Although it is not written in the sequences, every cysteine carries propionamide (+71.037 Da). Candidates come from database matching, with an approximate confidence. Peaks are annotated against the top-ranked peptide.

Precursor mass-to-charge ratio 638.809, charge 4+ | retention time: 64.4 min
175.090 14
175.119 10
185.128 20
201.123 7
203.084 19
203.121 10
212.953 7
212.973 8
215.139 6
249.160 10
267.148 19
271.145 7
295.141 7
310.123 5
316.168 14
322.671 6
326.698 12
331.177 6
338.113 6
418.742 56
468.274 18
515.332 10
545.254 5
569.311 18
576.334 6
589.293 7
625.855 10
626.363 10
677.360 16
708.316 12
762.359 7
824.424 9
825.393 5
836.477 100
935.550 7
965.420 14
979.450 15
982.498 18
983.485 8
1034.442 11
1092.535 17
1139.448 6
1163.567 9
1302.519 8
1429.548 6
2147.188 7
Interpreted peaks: 175.119 (y1 +R) | 515.332 (y5) | 326.698 (y6++ +H) | 836.477 (y8 +PS) | 418.742 (y8++) | 935.550 (y9 +V) | 468.274 (y9++) | 569.311 (y11++ +AM) | 625.855 (y12++ +L) | 545.254 (b5) | 708.316 (b6 +Y) | 965.420 (b8 +QE) | 1139.448 (b9 +C) | 1302.519 (b10 +Y) | 175.090 (internal-AM-CO) | 185.128 (internal-LA) | 203.084 (internal-AM) | 316.168 (internal-LAM)
Possible peptides:
1) KSVDDYQECYLAMVPSHAVVAR (0.99)
Mods: only the fixed ones
Theoretical neutral mass: 2551.2199 Da
Share of listed intensity explained: 58%
Protein match: Serotransferrin (TF, Q29443)
Precursor neutral mass: 2551.207 Da
Residues the ladder does not order: K1-D5, Q7-E8, A12-M13, P15-S16, A18-A21

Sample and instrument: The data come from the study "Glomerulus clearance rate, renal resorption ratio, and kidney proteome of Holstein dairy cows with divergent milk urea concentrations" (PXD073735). The sample was prepared from Bos taurus. Sample conditions: strain: German Holstein; material: kidney cortex and medulla; medium: total mixed ration, 15% crude protein. Digestion was done with trypsin. The measurements were made on Q Exactive HF.